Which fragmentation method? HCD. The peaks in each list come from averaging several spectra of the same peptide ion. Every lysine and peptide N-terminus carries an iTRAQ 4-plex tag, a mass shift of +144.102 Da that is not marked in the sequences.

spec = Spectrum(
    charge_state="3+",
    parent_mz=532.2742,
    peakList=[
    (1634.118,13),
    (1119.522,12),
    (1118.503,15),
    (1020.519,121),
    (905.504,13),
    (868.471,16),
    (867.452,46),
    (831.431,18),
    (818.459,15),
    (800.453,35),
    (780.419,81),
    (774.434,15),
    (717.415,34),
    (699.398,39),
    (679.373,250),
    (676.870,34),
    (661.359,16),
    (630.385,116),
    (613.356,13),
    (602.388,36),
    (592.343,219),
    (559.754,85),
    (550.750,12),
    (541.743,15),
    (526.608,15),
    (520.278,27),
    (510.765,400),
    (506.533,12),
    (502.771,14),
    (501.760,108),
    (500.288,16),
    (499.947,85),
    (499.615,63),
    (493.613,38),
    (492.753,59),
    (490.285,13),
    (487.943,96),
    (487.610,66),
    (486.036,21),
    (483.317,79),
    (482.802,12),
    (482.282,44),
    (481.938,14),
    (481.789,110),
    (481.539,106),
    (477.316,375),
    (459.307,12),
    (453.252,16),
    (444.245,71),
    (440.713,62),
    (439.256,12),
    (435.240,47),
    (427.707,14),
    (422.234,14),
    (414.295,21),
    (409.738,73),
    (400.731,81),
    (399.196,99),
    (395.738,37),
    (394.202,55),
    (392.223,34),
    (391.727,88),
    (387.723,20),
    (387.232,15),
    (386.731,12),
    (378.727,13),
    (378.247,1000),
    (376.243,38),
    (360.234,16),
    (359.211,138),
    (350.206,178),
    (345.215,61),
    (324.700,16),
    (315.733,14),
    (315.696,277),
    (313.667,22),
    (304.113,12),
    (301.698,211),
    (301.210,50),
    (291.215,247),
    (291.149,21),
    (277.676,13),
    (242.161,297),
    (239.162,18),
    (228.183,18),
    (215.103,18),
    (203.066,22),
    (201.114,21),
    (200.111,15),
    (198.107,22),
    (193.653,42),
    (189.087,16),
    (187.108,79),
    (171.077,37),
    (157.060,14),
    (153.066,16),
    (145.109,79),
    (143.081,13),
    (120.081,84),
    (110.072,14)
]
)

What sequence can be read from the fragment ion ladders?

From precursor m/z 532.2742 and charge 3+, the neutral mass comes to 1593.801 Da.

y series | from C-terminus | start H2O + H+ (19.018):
y1 291.215: +272.197 = K(+144.10)
y2 378.247: +87.032 = S
y3 477.316: +99.069 = V
y4 592.343: +115.027 = D
y5 679.373: +87.030 = S
y6 780.419: +101.046 = T
y7 867.452: +87.033 = S
Gap between the last y ion and the whole peptide (MH+): 727.36 = an unread stretch

b-ion ladder, read starting at the N-terminus, from a single proton (1.007):
b1 301.210: +300.203 = R with the terminal +144.10
b2 414.295: +113.085 = L/I
b ion 1118.503: +704.208 = an unread stretch
From the last b ion to the whole peptide (MH+ - H2O): 458.29 = a gap that fits K(+144.10) + W (order open)

From b 414.295, y 867.452 and the neutral mass: 314.07 = an unread stretch

Partial sequence: RL{314.07}STSDVSK. L stands for leucine or isoleucine, which have the same mass.

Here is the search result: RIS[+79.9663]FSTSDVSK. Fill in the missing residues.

314.07: S[+79.9663]F, 314.067 by calculation
Calculated mass 1593.801 Da; observed 1593.801 Da.

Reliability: secure, 99%
Annotated peaks:
imm. F 120.081
whole tag 145.109
int ST-H2O 171.077
int VS 187.108
int ST 189.087
int SD 203.066
int DV 215.103
y(3)^2 239.162
b(3)-H3PO4^2 242.161
b(3)^2 291.149
y(1) 291.215
b(1) 301.210
int TSD 304.113
b(4)-H3PO4^2 315.696
b(5)-H3PO4^2 359.211
y(2)-H2O 360.234
y(2) 378.247
b(5)-H2O^2 399.196
b(6)-H3PO4^2 409.738
b(2) 414.295
b(7)-H3PO4^2 453.252
y(3)-H2O 459.307
y(3) 477.316
b(3)-H3PO4 483.317
precursor-H3PO4^3 499.615
precursor-H3PO4^3 iso1 499.947
precursor-H3PO4^3 iso2 500.288
b(8)-H3PO4^2 510.765
b(8)-H2O^2 550.750
b(8)^2 559.754
y(4) 592.343
b(4)-H3PO4 630.385
y(5)-H2O 661.359
y(5) 679.373
b(5)-H3PO4 717.415
y(6) 780.419
b(6)-H3PO4 818.459
y(7) 867.452
b(7)-H3PO4 905.504
b(8)-H3PO4 1020.519
b(8) 1118.503
b(8) iso1 1119.522